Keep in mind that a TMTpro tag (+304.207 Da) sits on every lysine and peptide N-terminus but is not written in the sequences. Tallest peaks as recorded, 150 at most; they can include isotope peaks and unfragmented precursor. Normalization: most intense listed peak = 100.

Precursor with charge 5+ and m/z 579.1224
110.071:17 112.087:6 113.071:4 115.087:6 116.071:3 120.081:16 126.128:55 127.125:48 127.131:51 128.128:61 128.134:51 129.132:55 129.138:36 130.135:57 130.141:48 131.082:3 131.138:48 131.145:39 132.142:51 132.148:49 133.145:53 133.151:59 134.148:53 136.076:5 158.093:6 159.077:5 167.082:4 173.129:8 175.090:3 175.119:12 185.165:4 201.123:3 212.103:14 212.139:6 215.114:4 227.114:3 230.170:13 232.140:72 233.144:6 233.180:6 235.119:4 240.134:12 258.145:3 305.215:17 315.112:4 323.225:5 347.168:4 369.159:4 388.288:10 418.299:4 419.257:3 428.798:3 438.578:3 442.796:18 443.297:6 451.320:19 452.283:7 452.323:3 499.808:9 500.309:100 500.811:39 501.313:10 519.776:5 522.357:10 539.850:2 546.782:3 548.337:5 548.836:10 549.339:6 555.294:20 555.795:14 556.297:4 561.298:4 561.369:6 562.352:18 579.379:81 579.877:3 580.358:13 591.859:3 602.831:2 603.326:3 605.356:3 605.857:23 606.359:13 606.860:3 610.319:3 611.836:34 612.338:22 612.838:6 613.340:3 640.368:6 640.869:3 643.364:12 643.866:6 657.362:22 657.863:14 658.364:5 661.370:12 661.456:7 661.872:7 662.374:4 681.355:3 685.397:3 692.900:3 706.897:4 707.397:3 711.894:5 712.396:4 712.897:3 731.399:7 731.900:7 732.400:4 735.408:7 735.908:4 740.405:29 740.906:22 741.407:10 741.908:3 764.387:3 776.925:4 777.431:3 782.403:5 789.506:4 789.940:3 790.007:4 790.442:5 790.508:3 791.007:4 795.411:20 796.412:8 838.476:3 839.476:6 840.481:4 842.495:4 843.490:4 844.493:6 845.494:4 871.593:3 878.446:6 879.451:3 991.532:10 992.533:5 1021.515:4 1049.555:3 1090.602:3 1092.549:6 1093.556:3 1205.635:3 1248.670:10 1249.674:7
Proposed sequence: FKDPNCVGTVLASRPHTLDGR, probability 99%
Mods: only the fixed ones
Formula: C114[13C]14H209N33[15N]4O36S
Theoretical neutral mass: 2890.5733 Da
Mass error: +0.8 ppm
Bonds covered: 17 of 20
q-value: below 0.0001
Measured neutral mass: 2890.576 Da
Stretches of unproven order: S13-R14, P15-H16, T17-L18
Assigned peaks: 110.071 (immonium H), 112.087 (immonium R-NH3), 120.081 (immonium F), 126.128 (reporter), 127.125 (reporter), 127.131 (reporter), 128.128 (reporter), 128.134 (reporter), 129.132 (reporter), 129.138 (reporter), 130.135 (reporter), 130.141 (reporter), 131.082 (internal-GT-CO), 131.138 (reporter), 131.145 (reporter), 132.142 (reporter), 132.148 (reporter), 133.145 (reporter), 133.151 (reporter), 134.148 (reporter), 158.093 (y1-NH3), 159.077 (internal-GT), 173.129 (internal-TV-CO), 175.119 (y1), 201.123 (internal-TV), 212.103 (internal-PN), 215.114 (y2-NH3), 232.140 (y2), 233.144 (y2 M+1), 235.119 (internal-PH), 240.134 (internal-VGT-H2O), 258.145 (internal-VGT), 305.215 (whole tag), 315.112 (internal-PNC), 347.168 (y3), 442.796 (b2 2+), 443.297 (b2 2+ M+1), 452.283 (b1), 500.309 (b3 2+), 500.811 (b3 2+ M+1), 501.313 (b3 2+ M+2), 519.776 (y9 2+), 546.782 (y10-NH3 2+), 548.337 (internal-KD), 548.836 (b4 2+), 549.339 (b4 2+ M+1), 555.294 (y10 2+), 555.795 (y10 2+ M+1), 556.297 (y10 2+ M+2), 561.298 (y5), 602.831 (y11-H2O 2+), 603.326 (y11-NH3 2+), 605.857 (b5 2+), 606.359 (b5 2+ M+1), 606.860 (b5 2+ M+2), 611.836 (y11 2+), 612.338 (y11 2+ M+1), 612.838 (y11 2+ M+2), 613.340 (y11 2+ M+3), 657.362 (b6 2+), 657.863 (b6 2+ M+1), 658.364 (b6 2+ M+2), 661.370 (y12 2+), 661.872 (y12 2+ M+1), 662.374 (y12 2+ M+2), 706.897 (b7 2+), 707.397 (b7 2+ M+1), 711.894 (y13 2+), 712.396 (y13 2+ M+1), 712.897 (y13 2+ M+2), 731.399 (y14-H2O 2+), 731.900 (y14-H2O 2+ M+1), 732.400 (y14-H2O 2+ M+2), 735.408 (b8 2+), 735.908 (b8 2+ M+1), 740.405 (y14 2+), 740.906 (y14 2+ M+1), 741.407 (y14 2+ M+2), 741.908 (y14 2+ M+3), 776.925 (b9-H2O 2+), 777.431 (b9-H2O 2+ M+1), 789.940 (y15 2+), 790.442 (y15 2+ M+1), 795.411 (y7), 796.412 (y7 M+1), 1021.515 (y9-NH3), 1092.549 (y10-NH3), 1093.556 (y10-NH3 M+1), 1205.635 (y11-NH3)

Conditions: Material from Homo sapiens was analysed. The sample: strain: LNCaP; material: nuclear lysate. Enzymatic digestion was performed using trypsin. Spectra were recorded on Orbitrap Exploris 480 using HCD fragmentation.